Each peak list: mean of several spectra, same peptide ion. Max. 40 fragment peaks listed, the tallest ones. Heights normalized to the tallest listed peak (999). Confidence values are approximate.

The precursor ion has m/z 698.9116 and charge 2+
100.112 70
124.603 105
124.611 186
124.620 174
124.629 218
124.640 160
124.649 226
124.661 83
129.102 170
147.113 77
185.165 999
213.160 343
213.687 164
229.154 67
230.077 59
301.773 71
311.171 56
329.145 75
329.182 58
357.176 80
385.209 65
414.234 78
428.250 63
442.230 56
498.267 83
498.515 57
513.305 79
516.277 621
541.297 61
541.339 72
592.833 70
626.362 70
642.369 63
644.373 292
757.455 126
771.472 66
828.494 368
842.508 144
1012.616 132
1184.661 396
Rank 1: IVGDGIAI(+14.02)KPTGNK (99%)
Modifications: methylation on I8
Intensity explained: 60%
Backbone bonds with an ion: 9 of 13
Protein: PTS system glucose-specific EIIA component (crr, P69783)
Location: 46-59
Order not shown by the fragments: G3-D4, P10-N13
Fragment annotation:
y1 +K 147.113
y5 516.277
y6 +K 644.373
y7 +I(+14.02) 771.472
y8 +A 842.508
y10 +GI 1012.616
y12 +GD 1184.661
y12++ 592.833
y13++ +V 642.369
b2 +IV 213.160
b4 +GD 385.209
b5 +G 442.230
y1-H2O 129.102
y5-H2O 498.267
a2 185.165
a5 414.234
int. GDG 230.077
int. VGDG 329.145
int. DGIA 357.176

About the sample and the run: Sample: Escherichia coli. Ions fragmented via HCD.